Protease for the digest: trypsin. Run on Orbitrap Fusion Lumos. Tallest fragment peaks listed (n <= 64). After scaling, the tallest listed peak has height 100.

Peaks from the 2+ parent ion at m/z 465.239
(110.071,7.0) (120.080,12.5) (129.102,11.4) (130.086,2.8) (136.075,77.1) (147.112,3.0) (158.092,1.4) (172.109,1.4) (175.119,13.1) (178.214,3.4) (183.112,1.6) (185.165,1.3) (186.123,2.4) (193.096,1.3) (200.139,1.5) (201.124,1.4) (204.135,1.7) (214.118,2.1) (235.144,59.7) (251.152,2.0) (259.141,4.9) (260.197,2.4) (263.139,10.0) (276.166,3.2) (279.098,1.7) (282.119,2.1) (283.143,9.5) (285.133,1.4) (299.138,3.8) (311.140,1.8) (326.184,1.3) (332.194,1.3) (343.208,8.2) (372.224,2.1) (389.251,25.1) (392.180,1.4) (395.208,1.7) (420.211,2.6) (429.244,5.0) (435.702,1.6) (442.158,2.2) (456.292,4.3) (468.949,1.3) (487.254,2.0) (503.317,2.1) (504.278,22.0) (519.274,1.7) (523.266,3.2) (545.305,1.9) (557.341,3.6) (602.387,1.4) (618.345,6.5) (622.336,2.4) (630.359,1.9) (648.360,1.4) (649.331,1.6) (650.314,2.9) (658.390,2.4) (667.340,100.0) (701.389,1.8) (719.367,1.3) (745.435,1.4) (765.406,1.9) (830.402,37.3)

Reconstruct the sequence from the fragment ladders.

The 2+ precursor at m/z 465.239 corresponds to a neutral mass of 928.463 Da.

Reading from the C-terminal end, the y series starts at water plus a proton (19.018):
y1 175.119: +156.101 = R
y2 276.166: +101.047 = T
y3 389.251: +113.085 = L/I
y4 504.278: +115.027 = D
y5 667.340: +163.062 = Y
y6 830.402: +163.062 = Y
Last y ion to whole peptide (MH+): 99.07 = V

The sequence assigned to this spectrum is VYYDLTR, and its computed mass is 928.465 Da. Note that the steps do not separate L from I.

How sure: 99%
Ions assigned:
* 136.08 = imm(Y)
* 158.09 = y1-17
* 175.12 = y1
* 235.14 = a2
* 259.14 = y2-17
* 263.14 = b2
* 276.17 = y2
* 279.10 = YD internal
* 372.22 = y3-17
* 389.25 = y3
* 392.18 = YDL internal
* 442.16 = YYD internal
* 487.25 = y4-17
* 504.28 = y4
* 649.33 = y5-18
* 650.31 = y5-17
* 667.34 = y5
* 830.40 = y6
Probable co-eluting peptide: SGHLQVNTTLPAR, charge 3, m/z 465.26; its peaks: b3 282.12, y3 343.21, y4 456.29, y5 557.34, y6 658.39